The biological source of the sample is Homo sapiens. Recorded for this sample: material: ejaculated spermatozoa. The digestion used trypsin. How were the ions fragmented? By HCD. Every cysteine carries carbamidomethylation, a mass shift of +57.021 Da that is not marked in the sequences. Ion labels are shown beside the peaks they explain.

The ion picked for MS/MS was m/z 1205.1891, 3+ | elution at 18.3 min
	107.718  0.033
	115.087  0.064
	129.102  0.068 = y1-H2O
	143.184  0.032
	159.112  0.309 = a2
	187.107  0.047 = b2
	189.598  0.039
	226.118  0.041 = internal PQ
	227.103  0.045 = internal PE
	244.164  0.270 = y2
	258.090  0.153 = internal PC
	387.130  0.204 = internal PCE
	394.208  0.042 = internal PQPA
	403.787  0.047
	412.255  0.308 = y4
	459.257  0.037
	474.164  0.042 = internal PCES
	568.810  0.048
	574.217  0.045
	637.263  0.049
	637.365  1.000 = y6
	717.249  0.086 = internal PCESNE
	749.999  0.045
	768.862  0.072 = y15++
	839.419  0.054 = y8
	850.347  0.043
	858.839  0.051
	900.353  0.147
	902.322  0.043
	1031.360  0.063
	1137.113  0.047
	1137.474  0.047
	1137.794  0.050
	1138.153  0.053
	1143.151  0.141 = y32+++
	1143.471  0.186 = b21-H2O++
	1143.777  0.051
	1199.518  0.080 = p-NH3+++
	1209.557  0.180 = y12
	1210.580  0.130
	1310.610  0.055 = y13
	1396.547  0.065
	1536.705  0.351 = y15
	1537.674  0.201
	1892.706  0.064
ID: SVPCESNEANEANEAN(+0.98)KTMPETPTGDSDPQPAPK (prob. 15%) or SVPCESN(+0.98)EANEANEANKTMPETPTGDSDPQPAPK (prob. 15%) or SVPCESNEANEAN(+0.98)EANKTMPETPTGDSDPQPAPK (prob. 15%) or SVPCESNEAN(+0.98)EANEANKTMPETPTGDSDPQPAPK (prob. 15%)
The doubt is over which residue is modified.
Observed mass: 3612.545 Da